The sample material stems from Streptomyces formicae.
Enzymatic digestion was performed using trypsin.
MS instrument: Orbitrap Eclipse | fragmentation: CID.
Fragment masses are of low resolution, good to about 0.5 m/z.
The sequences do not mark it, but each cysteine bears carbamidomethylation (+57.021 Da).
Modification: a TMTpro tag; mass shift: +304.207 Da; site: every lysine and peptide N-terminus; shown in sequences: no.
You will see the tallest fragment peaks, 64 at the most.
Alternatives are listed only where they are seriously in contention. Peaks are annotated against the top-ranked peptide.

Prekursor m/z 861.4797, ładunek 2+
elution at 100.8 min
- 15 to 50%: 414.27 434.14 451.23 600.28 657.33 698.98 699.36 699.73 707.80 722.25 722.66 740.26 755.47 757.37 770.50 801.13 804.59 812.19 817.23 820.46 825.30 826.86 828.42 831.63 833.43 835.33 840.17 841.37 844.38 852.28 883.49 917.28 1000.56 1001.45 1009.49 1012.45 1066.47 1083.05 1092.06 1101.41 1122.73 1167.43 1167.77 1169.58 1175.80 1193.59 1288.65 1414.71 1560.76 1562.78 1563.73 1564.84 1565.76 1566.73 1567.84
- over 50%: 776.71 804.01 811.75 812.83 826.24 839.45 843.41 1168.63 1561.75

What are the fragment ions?
804.01 b11(2+), 839.45 b4, 1288.65 y11, 883.49 y8, 1193.59 b8, 434.14 b1, 600.28 y5, 852.28 parent-18(2+), 1009.49 b6, 1012.45 y9, 1122.73 b7

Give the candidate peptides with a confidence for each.
  ELYEGLLAAWRP - very strong